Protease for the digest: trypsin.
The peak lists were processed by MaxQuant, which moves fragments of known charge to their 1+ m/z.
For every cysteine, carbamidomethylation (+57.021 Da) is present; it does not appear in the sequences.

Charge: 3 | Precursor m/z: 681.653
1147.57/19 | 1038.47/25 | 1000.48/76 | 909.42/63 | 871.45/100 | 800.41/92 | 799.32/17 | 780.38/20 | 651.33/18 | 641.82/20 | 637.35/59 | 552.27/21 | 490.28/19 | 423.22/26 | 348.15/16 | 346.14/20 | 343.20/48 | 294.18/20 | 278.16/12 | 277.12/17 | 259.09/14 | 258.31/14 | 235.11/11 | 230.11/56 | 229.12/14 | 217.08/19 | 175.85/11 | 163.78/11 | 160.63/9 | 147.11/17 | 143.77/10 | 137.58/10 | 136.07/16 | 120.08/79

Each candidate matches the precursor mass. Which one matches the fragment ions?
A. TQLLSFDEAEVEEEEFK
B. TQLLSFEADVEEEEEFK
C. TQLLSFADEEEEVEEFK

Choose C, TQLLSFADEEEEVEEFK. Matched ions (b and y): 8 for A, 7 for B and 10 for C.

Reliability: very strong, 99%
Matched peaks: 120.08 [F immonium]; 147.11 [y1]; 230.11 [b2]; 294.18 [y2]; 343.20 [b3]; 423.22 [y3]; 552.27 [y4]; 651.33 [y5]; 780.38 [y6]; 909.42 [y7]; 1038.47 [y8]